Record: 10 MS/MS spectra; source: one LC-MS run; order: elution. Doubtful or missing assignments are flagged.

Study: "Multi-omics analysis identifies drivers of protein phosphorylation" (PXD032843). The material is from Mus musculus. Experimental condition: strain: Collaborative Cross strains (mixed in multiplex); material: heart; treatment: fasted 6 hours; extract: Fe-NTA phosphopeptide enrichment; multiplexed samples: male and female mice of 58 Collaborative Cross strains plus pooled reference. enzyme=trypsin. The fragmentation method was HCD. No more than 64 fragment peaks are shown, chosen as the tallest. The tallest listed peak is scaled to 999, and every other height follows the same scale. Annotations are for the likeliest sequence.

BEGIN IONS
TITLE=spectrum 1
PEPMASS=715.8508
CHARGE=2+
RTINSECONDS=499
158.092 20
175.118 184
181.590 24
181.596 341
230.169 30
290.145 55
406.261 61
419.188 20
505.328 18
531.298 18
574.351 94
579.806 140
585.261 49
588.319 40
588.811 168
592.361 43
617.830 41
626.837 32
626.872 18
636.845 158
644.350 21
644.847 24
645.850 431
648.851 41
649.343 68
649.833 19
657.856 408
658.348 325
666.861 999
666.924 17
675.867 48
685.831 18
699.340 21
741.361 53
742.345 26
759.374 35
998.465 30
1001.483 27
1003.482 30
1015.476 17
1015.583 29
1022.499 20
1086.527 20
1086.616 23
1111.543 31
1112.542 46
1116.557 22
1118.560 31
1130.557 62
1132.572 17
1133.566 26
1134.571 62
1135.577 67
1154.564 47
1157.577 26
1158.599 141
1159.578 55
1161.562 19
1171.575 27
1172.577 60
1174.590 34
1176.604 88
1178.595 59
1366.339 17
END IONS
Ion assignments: 158.09 [y1-NH3], 175.12 [y1], 290.15 [y2], 406.26 [b1], 419.19 [y3], 505.33 [b2], 574.35 [b3-H3PO4], 579.81 [b8-H3PO4^2], 585.26 [PSRED internal], 666.86 [precursor-H3PO4^2], 741.36 [y6-H2O], 742.35 [y6-NH3], 759.37 [y6], 1158.60 [b8-H3PO4]
What it could be:
1) [TMTpro]-TVS[Phospho]PSREDR, probability 90%
2) [TMTpro]-TVSPS[Phospho]REDR, probability 10%
The fragments leave the site open.
Elemental formula: C49[13C]7H97N16[15N]2O23P; Bond coverage: 6 of 8; Neutral mass: 1429.687 Da

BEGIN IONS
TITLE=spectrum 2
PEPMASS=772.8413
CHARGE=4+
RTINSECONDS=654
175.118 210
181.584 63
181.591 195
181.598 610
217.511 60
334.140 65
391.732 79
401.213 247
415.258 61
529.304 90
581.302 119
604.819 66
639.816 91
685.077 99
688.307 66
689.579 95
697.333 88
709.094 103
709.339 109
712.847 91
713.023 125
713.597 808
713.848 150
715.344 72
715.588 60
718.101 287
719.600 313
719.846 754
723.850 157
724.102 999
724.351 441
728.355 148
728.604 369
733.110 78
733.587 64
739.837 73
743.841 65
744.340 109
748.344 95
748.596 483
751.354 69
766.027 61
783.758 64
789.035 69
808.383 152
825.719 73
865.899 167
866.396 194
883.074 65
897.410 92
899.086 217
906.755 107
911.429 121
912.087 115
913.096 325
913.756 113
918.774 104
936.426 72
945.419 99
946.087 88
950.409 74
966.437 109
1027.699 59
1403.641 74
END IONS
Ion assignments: 175.12 [y1], 391.73 [b4^2], 401.21 [y3], 529.30 [b2], 581.30 [y5-H3PO4], 604.82 [b8^2], 688.31 [y11-H3PO4^2], 748.34 [precursor-H3PO4^4], 808.38 [b11^2], 865.90 [b12^2], 866.40 [b12^2 M+1]
What it could be:
1) [TMTpro]-SHPRPAEEYEDDAERRS[Phospho]PT[Phospho]PER, probability 90%
Elemental formula: C116[13C]7H193N37[15N]2O50P2; Bond coverage: 7 of 21; Neutral mass: 3087.336 Da

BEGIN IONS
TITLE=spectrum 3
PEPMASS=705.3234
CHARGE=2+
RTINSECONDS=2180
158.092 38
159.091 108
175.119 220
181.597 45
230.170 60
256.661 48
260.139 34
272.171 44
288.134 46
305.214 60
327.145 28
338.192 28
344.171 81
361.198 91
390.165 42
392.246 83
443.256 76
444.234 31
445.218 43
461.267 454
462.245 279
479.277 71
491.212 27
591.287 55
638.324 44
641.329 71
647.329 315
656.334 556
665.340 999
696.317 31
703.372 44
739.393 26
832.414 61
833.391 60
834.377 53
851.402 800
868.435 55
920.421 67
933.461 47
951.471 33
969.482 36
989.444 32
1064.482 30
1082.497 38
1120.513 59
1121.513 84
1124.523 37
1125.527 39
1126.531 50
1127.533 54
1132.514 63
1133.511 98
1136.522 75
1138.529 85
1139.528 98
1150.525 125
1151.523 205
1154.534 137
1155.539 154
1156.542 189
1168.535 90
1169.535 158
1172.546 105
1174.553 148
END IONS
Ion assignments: 158.09 [y1-NH3], 159.09 [immonium W], 175.12 [y1], 260.14 [TW-CO internal], 288.13 [TW internal], 305.21 [whole tag], 344.17 [y2-NH3], 361.20 [y2], 390.17 [PYE internal], 392.25 [b1], 444.23 [y3-H2O], 445.22 [y3-NH3], 461.27 [b2-H3PO4], 462.25 [y3], 491.21 [PYET internal], 591.29 [y4], 656.33 [precursor-H3PO4^2], 696.32 [precursor-H2O^2], 833.39 [y6-H2O], 834.38 [y6-NH3], 851.40 [y6], 920.42 [y7-H3PO4], 951.47 [b6-H3PO4]
What it could be:
1) [TMTpro]-SS[Phospho]PYETWR, probability 99%
Elemental formula: C54[13C]7H90N13[15N]2O21P; Bond coverage: 6 of 7; Neutral mass: 1408.632 Da

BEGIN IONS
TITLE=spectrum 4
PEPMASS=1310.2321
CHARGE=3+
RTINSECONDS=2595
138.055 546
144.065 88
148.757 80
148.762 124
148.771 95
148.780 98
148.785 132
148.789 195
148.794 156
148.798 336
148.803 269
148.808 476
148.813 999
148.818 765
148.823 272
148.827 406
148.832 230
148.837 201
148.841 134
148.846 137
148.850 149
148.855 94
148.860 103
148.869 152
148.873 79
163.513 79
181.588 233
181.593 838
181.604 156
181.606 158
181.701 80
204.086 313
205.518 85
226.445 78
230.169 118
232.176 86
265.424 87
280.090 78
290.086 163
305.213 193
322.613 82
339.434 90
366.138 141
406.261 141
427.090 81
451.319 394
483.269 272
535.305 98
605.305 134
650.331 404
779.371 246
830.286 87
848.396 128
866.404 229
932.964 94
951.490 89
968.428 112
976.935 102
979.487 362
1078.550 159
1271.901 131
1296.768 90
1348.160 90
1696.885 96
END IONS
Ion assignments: 305.21 [whole tag], 406.26 [b1], 451.32 [y1], 483.27 [y5^2], 535.31 [b2], 605.31 [y7^2], 650.33 [b3], 779.37 [b4], 848.40 [b5-H2O], 866.40 [b5], 951.49 [a6], 976.94 [y14-H3PO4^2], 979.49 [b6], 1078.55 [b7]
What it could be:
1) [TMTpro]-TEDESLVENNDNVDET[Phospho]EGSEEEDRENDK[TMTpro], probability 45%
2) [TMTpro]-TEDESLVENNDNVDETEGS[Phospho]EEEDRENDK[TMTpro], probability 45%
The fragments leave the site open.
Neutral mass: 3927.674 Da

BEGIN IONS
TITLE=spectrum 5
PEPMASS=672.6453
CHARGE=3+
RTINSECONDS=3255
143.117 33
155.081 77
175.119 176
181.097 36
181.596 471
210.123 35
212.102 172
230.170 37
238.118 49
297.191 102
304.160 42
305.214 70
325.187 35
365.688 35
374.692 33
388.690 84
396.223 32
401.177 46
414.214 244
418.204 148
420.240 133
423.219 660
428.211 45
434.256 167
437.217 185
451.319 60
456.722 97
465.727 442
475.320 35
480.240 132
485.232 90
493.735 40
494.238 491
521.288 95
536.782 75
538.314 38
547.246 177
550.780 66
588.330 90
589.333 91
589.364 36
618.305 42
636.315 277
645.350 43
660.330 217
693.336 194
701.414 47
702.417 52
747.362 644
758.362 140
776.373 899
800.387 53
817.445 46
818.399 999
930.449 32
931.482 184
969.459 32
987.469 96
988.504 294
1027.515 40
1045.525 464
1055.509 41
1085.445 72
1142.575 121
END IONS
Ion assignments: 155.08 [PG internal], 175.12 [y1], 212.10 [PGG internal], 304.16 [y2], 305.21 [whole tag], 325.19 [PGGL internal], 396.22 [PGGLA internal], 401.18 [y3-NH3], 418.20 [y3], 434.26 [b1], 521.29 [b2], 547.25 [y4], 618.31 [b3-H2O], 636.32 [b3], 660.33 [y5], 693.34 [b4], 747.36 [y6], 776.37 [b5-H3PO4], 800.39 [y7-H2O], 818.40 [y7], 930.45 [b7-H3PO4], 931.48 [y8], 987.47 [b8-H3PO4], 988.50 [y9], 1027.52 [y10-H2O], 1045.53 [y10], 1085.45 [b8], 1142.58 [y11]
What it could be:
1) [TMTpro]-ESDGT[Phospho]PGGLASLENER, probability 99%
Elemental formula: C73[13C]7H132N21[15N]2O35P; Bond coverage: 15 of 15; Neutral mass: 2014.914 Da

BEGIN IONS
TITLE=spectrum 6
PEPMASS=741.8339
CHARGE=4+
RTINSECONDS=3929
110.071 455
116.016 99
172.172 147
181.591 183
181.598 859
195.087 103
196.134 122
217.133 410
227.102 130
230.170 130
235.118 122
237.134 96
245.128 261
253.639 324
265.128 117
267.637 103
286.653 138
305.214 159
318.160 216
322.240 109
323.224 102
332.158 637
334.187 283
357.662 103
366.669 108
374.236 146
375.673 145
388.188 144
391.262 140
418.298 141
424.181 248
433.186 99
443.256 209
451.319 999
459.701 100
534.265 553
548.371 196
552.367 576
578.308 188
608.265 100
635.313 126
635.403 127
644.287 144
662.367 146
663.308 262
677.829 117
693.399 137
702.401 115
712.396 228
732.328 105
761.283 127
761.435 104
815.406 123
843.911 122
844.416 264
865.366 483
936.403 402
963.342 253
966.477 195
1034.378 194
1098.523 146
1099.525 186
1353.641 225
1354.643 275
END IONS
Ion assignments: 110.07 [immonium H], 305.21 [whole tag], 334.19 [PVH internal], 451.32 [y1], 534.27 [b2-H3PO4], 552.37 [y2], 578.31 [PFPVH internal], 663.31 [b3-H3PO4], 712.40 [y3], 761.28 [b3], 843.91 [y12^2], 865.37 [b5-H3PO4], 936.40 [b6-H3PO4], 963.34 [b5], 1034.38 [b6], 1098.52 [y6], 1099.53 [y6 M+1], 1353.64 [y9], 1354.64 [y9 M+1]
What it could be:
1) [TMTpro]-S[Phospho]C[Carbamidomethyl]ESDAPFPVHPGTPEC[Carbamidomethyl]C[Carbamidomethyl]TK[TMTpro], probability 99%
Elemental formula: C110[13C]14H193N28[15N]4O43PS3; Bond coverage: 9 of 19; Neutral mass: 2963.306 Da

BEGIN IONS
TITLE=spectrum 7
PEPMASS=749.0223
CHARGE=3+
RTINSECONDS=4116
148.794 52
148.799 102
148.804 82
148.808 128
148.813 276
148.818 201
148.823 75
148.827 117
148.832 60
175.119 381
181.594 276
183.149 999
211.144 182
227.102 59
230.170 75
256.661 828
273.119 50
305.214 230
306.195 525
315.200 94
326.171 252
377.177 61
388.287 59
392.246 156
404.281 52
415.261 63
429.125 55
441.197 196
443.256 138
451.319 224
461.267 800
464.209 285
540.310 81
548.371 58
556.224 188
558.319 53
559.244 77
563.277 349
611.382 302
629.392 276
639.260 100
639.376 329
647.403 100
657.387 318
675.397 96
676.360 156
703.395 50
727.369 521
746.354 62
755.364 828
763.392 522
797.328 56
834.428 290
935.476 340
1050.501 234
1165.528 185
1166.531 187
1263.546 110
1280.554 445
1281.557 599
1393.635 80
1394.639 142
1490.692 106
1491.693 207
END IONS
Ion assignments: 175.12 [y1], 183.15 [PI-CO internal], 211.14 [PI internal], 273.12 [y2-NH3], 305.21 [whole tag], 326.17 [PID internal], 377.18 [y3], 392.25 [b1], 441.20 [PIDD internal], 461.27 [b2-H3PO4], 464.21 [y4], 556.22 [PIDDD internal], 558.32 [b3-H3PO4], 559.24 [b2], 563.28 [y5], 657.39 [b4-H3PO4], 676.36 [y6], 727.37 [a4], 755.36 [b4], 763.39 [y7], 834.43 [y8], 935.48 [y9], 1050.50 [y10], 1165.53 [y11], 1166.53 [y11 M+1], 1280.55 [y12], 1281.56 [y12 M+1], 1393.64 [y13], 1490.69 [y14]
What it could be:
1) [TMTpro]-SS[Phospho]PVPIDDDTASIVSSDR, probability 99%
Elemental formula: C84[13C]7H151N22[15N]2O39P; Bond coverage: 15 of 17; Neutral mass: 2244.045 Da

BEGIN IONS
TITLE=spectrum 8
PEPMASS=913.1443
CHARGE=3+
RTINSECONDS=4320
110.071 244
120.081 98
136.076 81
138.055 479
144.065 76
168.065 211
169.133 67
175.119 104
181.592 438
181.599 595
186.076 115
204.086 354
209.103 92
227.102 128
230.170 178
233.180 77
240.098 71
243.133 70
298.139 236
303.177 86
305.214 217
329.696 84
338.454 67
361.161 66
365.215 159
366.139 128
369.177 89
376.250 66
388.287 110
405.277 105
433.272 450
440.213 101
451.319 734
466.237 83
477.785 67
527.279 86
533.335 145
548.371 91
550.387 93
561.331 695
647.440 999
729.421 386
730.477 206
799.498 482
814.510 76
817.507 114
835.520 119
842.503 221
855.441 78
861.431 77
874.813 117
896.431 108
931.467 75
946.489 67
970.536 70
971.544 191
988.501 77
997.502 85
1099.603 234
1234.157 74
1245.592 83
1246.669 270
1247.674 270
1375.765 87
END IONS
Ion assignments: 110.07 [immonium H], 120.08 [immonium F], 209.10 [AH internal], 227.10 [PE internal], 243.13 [LE internal], 298.14 [PEA internal], 305.21 [whole tag], 369.18 [PEAA internal], 405.28 [a1], 433.27 [b1], 440.21 [PEAAA internal], 451.32 [y1], 477.79 [y6-H3PO4^2], 533.34 [a2], 550.39 [y2], 561.33 [b2], 647.44 [y3], 729.42 [b4], 730.48 [y4-H3PO4], 814.51 [a5], 817.51 [y5-H3PO4], 842.50 [b5], 946.49 [b15-H2O^2], 971.54 [b6], 1099.60 [b7], 1246.67 [b8], 1247.67 [b8 M+1]
What it could be:
1) [TMTpro]-QQPALEQFPEAAAHST[Phospho]PVK[TMTpro], probability 90%
2) [TMTpro]-QQPALEQFPEAAAHS[Phospho]TPVK[TMTpro], probability 5%
The fragments leave the site open.
Elemental formula: C107[13C]14H192N27[15N]4O38P; Bond coverage: 10 of 18; Neutral mass: 2736.411 Da

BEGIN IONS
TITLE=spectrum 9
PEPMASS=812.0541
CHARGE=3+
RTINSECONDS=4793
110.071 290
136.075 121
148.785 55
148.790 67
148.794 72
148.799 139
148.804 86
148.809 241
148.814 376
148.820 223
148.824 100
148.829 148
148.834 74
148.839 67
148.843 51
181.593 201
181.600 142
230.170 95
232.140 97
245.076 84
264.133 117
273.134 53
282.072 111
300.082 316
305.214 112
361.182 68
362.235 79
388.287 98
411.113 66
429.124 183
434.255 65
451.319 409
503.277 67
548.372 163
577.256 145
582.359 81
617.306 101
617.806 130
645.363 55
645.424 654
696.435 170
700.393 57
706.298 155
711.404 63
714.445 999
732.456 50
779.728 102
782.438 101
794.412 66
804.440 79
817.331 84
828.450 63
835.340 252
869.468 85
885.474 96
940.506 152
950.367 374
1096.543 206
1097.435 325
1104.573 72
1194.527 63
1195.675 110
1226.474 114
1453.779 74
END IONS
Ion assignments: 110.07 [immonium H], 136.08 [immonium Y], 305.21 [whole tag], 434.26 [b1], 451.32 [y1], 503.28 [b2-H3PO4], 582.36 [y2], 617.31 [b8-H3PO4^2], 617.81 [b8-H3PO4^2 M+1], 711.40 [y3], 782.44 [y4], 804.44 [b5-H3PO4], 869.47 [y5], 940.51 [y6], 1096.54 [b7-H3PO4], 1194.53 [b7]
What it could be:
1) [TMTpro]-ES[Phospho]LSTYEHYASAEMK[TMTpro], probability 60%
2) [TMTpro]-ESLS[Phospho]TYEHYASAEMK[TMTpro], probability 30%
3) [TMTpro]-ESLST[Phospho]YEHYASAEMK[TMTpro], probability 10%
The fragments leave the site open.
Neutral mass: 2433.140 Da

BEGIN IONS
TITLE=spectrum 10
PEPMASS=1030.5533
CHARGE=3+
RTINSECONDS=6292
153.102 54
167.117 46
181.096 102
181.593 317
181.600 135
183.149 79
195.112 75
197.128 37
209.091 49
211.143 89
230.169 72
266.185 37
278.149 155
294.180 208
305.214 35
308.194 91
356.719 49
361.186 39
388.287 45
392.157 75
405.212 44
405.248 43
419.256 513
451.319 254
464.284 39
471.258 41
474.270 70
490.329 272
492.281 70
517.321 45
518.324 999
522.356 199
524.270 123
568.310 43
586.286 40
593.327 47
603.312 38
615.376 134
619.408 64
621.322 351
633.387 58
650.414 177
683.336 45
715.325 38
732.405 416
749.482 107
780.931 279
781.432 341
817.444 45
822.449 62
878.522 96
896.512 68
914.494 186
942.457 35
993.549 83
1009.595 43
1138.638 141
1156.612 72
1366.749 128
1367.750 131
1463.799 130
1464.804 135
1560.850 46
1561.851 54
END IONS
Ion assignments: 167.12 [PP-CO internal], 183.15 [PL-CO internal], 195.11 [PP internal], 197.13 [VP internal], 211.14 [PL internal], 294.18 [VPP internal], 305.21 [whole tag], 308.19 [PPL internal], 392.16 [PLT[Phospho] internal], 405.25 [PPPL internal], 419.26 [b1], 451.32 [y1], 471.26 [PPLY internal], 490.33 [a2], 492.28 [PPPSI internal], 518.32 [b2], 522.36 [y2], 524.27 [PPSIE internal], 568.31 [PPPLY internal], 586.29 [PPLYD internal], 615.38 [b3], 621.32 [PPPSIE internal], 633.39 [y3-NH3], 650.41 [y3], 683.34 [PPPLYD internal], 715.33 [PPLYDE internal], 732.41 [y10^2], 749.48 [y4], 780.93 [y11^2], 781.43 [y11^2 M+1], 822.45 [y12-H3PO4^2], 878.52 [y5], 896.51 [b6], 993.55 [y6], 1009.60 [b7], 1138.64 [b8], 1156.61 [y7], 1366.75 [y9], 1367.75 [y9 M+1], 1463.80 [y10], 1464.80 [y10 M+1], 1560.85 [y11], 1561.85 [y11 M+1]
What it could be:
1) [TMTpro]-NVPPPSIEPLT[Phospho]PPPLYDEVQAK[TMTpro], probability 99%
Elemental formula: C127[13C]14H224N27[15N]4O43P; Bond coverage: 16 of 21; Neutral mass: 3088.638 Da